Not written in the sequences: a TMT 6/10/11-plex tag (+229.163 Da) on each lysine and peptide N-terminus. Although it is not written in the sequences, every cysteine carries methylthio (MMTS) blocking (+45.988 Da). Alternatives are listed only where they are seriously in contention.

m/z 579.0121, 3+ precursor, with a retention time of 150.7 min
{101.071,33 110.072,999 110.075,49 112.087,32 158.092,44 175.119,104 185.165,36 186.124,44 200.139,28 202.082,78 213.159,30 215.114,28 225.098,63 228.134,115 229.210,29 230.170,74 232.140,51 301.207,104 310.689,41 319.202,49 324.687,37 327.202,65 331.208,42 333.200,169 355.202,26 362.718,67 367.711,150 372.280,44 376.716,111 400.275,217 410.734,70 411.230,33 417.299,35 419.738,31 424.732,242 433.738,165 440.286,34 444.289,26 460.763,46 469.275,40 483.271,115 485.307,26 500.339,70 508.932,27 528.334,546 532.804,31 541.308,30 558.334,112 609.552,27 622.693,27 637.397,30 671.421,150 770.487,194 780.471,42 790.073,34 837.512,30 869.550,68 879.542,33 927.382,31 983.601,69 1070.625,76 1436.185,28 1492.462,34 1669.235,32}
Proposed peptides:
#1 AVQHSNVVINLVGR (secure)
Theoretical neutral mass: 1734.0103 Da
Precursor mass error: +2.4 ppm
Share of listed intensity explained: 83%
Protein match: NADH dehydrogenase [ubiquinone] 1 alpha subcomplex subunit 9, mitochondrial (NDUFA9, G1TM60)
Residues: 119-132
Species: Oryctolagus cuniculus
Residues the ladder does not order: none
Fragment annotation: [(101.071, "imm(Q)"), (110.072, "imm(H)"), (112.087, "imm(R-NH3)"), (158.092, "y1-NH3"), (175.119, "y1"), (185.165, "int VI-CO"), (200.139, "int VQ-CO"), (202.082, "int SN"), (213.159, "int VI"), (215.114, "y2-NH3"), (225.098, "int HS"), (228.134, "int VQ"), (230.170, "cleaved tag"), (232.140, "y2"), (301.207, "b1"), (324.687, "b4-NH3^2"), (327.202, "int VIN"), (331.208, "y3"), (333.200, "b4^2"), (367.711, "b5-H2O^2"), (372.280, "a2"), (376.716, "b5^2"), (400.275, "b2"), (424.732, "b6-H2O^2"), (433.738, "b6^2"), (440.286, "int VINL"), (444.289, "y4"), (483.271, "b7^2"), (500.339, "a3"), (528.334, "b3"), (532.804, "b8^2"), (541.308, "y5-NH3"), (558.334, "y5"), (671.421, "y6"), (770.487, "y7"), (869.550, "y8"), (983.601, "y9"), (1070.625, "y10")]

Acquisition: In terms of species, the sample is from Oryctolagus cuniculus. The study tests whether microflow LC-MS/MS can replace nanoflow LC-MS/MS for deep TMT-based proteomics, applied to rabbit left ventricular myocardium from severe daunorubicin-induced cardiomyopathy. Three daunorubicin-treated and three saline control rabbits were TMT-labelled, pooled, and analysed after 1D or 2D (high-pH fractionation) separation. Recorded for this sample: strain: New Zealand White; material: left ventricular myocardium; tmt channels: daunorubicin-treated and saline control, 3 animals each. The digesting enzyme was trypsin. Mass spectrometer: Q Exactive. Fragmentation method: HCD.